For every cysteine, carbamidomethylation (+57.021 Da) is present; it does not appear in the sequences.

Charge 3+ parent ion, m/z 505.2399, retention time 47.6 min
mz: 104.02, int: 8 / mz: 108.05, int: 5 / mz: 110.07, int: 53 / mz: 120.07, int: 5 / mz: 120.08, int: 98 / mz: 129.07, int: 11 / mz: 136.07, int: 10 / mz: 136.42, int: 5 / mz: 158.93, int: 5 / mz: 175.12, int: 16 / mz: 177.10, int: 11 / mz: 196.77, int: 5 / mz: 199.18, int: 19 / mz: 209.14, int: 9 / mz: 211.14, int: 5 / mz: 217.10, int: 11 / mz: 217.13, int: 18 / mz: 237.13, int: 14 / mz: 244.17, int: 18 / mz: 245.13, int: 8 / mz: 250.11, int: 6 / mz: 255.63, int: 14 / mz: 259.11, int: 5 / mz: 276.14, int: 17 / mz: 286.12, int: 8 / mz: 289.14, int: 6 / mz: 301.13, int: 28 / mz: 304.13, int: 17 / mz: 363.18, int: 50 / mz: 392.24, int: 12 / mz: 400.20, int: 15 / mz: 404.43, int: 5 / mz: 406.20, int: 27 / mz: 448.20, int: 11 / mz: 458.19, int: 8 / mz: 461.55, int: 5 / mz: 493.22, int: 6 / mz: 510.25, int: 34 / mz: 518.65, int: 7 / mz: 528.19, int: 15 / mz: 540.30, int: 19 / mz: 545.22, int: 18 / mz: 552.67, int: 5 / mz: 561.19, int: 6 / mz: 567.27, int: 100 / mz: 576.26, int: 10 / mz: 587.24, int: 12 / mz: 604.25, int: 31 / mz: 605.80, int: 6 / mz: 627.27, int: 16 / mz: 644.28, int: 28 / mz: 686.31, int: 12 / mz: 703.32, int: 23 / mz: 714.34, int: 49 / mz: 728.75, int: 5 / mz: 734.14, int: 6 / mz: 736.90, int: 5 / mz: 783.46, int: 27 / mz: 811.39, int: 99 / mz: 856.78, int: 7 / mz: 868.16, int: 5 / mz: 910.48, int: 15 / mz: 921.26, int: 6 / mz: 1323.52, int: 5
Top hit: (+42.01)-NFYHVPFGFGMR
Est. probability: 0.99
Modifications: acetylation on the N-terminus
Chemical formula: C73H96N18O16S
Share of listed intensity explained: 70%
Source protein: Cytochrome P450 11B1, mitochondrial (CYP11B1, P15538)
Taxon: Homo sapiens
Measured neutral mass: 1512.698 Da
Residues whose order the peaks leave open: N1-F2, Y3-H4, G10-M11
Fragment assignments:
567.27: y5
811.39: y7
120.08: imm(F)
110.07: imm(H)
363.18: y3
714.34: y6
510.25: y4
604.25: b4
301.13: int(YH)
406.20: y7++
703.32: b5
217.13: int(PF-CO)
276.14: a2
304.13: b2
175.12: y1
400.20: int(YHV)
255.63: y4++
237.13: int(HV)
686.31: b5-NH3
448.20: int(FYH)
129.07: a1
576.26: a4
136.07: imm(Y)
209.14: int(HV-CO)
245.13: int(PF)
286.12: b2-H2O
493.22: y4-NH3
289.14: y2-NH3
605.80: y10++

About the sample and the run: The sample originates from Homo sapiens. Proteolysis was carried out with trypsin. Dissociation method: HCD.